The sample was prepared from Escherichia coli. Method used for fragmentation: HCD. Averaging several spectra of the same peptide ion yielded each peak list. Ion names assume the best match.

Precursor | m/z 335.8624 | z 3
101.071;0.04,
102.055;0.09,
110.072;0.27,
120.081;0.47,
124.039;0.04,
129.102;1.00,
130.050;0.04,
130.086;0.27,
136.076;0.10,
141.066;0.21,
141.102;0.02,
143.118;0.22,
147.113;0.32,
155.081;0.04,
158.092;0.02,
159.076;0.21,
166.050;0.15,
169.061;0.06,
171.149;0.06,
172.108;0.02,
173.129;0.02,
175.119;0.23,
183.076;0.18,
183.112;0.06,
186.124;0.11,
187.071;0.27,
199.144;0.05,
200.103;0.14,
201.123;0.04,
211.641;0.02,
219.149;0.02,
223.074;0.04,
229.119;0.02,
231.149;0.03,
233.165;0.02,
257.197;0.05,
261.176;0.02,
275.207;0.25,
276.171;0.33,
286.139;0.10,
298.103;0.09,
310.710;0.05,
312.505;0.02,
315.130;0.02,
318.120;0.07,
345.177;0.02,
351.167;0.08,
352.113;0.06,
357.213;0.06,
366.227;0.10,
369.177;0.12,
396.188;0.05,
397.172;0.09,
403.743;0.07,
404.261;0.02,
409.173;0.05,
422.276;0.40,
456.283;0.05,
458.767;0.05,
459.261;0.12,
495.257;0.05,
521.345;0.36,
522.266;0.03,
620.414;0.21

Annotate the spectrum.
147.11	y1 +K
275.21	y2 +K
422.28	y3 +F
211.64	y3++
521.35	y4 +V
261.18	y4++
620.41	y5 +V
310.71	y5++
403.74	y7++ +GE
200.10	b2 +AQ
129.10	y1-H2O
130.09	y1-NH3
257.20	y2-H2O
404.26	y3-H2O
366.23	y6-H2O++
458.77	y8-H2O++
459.26	y8-NH3++
183.08	b2-NH3
172.11	a2
286.14	int. GEV
315.13	int. QGE
101.07	imm. Q
102.06	imm. E
120.08	imm. F

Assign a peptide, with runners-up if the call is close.
AQGEVVFKK
Match confidence: 99%